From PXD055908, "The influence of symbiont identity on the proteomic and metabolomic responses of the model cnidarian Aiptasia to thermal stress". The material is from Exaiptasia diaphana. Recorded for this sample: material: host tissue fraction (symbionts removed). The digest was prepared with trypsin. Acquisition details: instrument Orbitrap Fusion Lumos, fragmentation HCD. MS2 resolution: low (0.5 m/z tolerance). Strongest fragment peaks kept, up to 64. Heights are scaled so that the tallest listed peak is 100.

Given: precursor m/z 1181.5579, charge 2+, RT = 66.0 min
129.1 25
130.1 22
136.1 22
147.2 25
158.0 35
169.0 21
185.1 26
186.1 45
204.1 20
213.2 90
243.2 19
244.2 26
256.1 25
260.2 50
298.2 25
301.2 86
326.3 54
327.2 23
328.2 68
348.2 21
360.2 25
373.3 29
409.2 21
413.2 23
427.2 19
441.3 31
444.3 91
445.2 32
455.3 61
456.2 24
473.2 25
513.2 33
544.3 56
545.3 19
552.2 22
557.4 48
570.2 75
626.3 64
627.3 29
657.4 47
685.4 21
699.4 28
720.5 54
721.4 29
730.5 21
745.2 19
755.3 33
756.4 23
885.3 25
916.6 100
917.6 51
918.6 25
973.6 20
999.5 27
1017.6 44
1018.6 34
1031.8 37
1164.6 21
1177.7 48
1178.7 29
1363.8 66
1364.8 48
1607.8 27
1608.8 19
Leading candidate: [Carbamidomethyl]-GADPDLEDEGEC[Carbamidomethyl]TPVYIAILK
How sure: likely
Observed mass: 2361.101 Da
Fragment matches:
129.1: y_1-H2O
136.1: immonium Y
147.2: y_1
158.0: a_2
169.0: b_2-NH3
186.1: b_2
243.2: y_2-NH3
260.2: y_2
301.2: b_3
373.3: y_3
444.3: y_4
445.2: y_4 isotope
513.2: b_5
557.4: y_5
626.3: b_6
627.3: b_6 isotope
720.5: y_6
721.4: y_6 isotope
755.3: b_7
916.6: y_8
917.6: y_8 isotope
999.5: b_9
1017.6: y_9
1018.6: y_9 isotope
1031.8: y_18²⁺
1177.7: y_10
1178.7: y_10 isotope
1363.8: y_12
1364.8: y_12 isotope
1607.8: y_14
1608.8: y_14 isotope